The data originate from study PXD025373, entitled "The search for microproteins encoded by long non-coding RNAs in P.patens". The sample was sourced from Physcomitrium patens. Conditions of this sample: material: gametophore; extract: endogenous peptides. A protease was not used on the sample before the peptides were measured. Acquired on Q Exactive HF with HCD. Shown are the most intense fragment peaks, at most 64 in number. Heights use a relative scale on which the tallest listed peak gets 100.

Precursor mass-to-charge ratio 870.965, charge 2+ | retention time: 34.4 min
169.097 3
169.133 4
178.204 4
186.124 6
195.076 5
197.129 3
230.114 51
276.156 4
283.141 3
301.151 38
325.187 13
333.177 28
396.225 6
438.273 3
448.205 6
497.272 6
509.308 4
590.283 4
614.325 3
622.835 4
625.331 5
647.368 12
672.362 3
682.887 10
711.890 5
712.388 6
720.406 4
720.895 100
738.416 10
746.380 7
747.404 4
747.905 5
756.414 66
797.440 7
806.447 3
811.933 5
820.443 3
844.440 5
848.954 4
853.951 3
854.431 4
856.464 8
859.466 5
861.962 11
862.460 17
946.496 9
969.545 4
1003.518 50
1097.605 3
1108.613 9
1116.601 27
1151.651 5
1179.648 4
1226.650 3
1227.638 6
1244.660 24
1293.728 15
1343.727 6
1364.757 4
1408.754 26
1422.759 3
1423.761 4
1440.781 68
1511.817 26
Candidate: TQAPVQLGSLRAADGKE
Confidence: 99%
Observed mass: 1739.915 Da
Residues whose order the peaks leave open: none
Fragment annotation:
mz,ion
169.097,internal AP
169.133,internal PV-CO
186.124,internal GK
197.129,internal PV
230.114,b2
276.156,y2
283.141,b3-H2O
301.151,b3
325.187,internal PVQ
333.177,y3
396.225,internal QAPV
438.273,internal PVQL
448.205,y4
497.272,b5
590.283,y6
614.325,y12-NH3^2+
622.835,y12^2+
625.331,b6
647.368,b13^2+
672.362,y13^2+
711.890,y14-H2O^2+
712.388,y14-NH3^2+
720.406,b7-H2O
720.895,y14^2+
738.416,b7
746.380,y7
747.404,y15-H2O^2+
747.905,y15-NH3^2+
756.414,y15^2+
797.440,b16^2+
811.933,y16-NH3^2+
820.443,y16^2+
859.466,y8
861.962,parent-H2O^2+
862.460,parent-NH3^2+
946.496,y9
1003.518,y10
1116.601,y11
1151.651,b11
1226.650,y12-H2O
1227.638,y12-NH3
1244.660,y12
1293.728,b13
1343.727,y13
1408.754,b14
1423.761,y14-NH3
1440.781,y14
1511.817,y15